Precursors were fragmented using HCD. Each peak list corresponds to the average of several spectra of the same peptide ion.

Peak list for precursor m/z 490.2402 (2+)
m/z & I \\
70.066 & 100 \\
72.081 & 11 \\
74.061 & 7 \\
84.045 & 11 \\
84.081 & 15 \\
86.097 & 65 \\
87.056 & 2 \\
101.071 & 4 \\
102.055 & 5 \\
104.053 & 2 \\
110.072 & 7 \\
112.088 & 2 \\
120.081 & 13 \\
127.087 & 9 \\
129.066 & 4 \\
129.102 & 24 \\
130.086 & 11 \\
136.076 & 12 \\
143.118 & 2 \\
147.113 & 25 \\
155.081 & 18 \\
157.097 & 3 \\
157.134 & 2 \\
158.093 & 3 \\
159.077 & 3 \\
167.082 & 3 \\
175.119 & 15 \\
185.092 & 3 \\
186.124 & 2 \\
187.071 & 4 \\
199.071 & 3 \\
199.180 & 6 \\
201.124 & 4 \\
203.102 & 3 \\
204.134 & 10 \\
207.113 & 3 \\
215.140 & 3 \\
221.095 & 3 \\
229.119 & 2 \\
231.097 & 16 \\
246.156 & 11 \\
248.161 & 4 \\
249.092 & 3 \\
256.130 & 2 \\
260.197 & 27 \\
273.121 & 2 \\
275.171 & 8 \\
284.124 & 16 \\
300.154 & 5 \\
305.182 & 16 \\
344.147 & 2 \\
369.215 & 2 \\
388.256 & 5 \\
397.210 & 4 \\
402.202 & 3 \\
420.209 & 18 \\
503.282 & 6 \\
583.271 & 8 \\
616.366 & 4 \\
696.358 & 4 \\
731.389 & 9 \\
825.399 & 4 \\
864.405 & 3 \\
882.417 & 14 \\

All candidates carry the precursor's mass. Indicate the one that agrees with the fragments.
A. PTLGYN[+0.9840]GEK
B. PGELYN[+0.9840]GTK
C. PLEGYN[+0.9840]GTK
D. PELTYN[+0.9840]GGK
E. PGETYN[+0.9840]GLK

Select B (PGELYN[+0.9840]GTK). Matched b and y ions stand at 3 for A, 11 for B, 7 for C, 3 for D and 7 for E.

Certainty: high, 99%
Identified fragments: 70.07: imm(P); 74.06: imm(T); 84.05: imm(E-H2O); 84.08: imm(K-NH3); 86.10: imm(L/I); 102.06: imm(E); 127.09: a2; 129.10: y1-H2O; 130.09: y1-NH3; 136.08: imm(Y); 147.11: y1; 155.08: b2; 159.08: int. GT; 187.07: int. GE; 248.16: y2; 256.13: a3; 284.12: b3; 300.15: int. GEL; 305.18: y3; 369.22: a4; 397.21: b4; 402.20: y4-H2O; 420.21: y4; 583.27: y5; 696.36: y6; 825.40: y7; 864.41: y8-H2O; 882.42: y8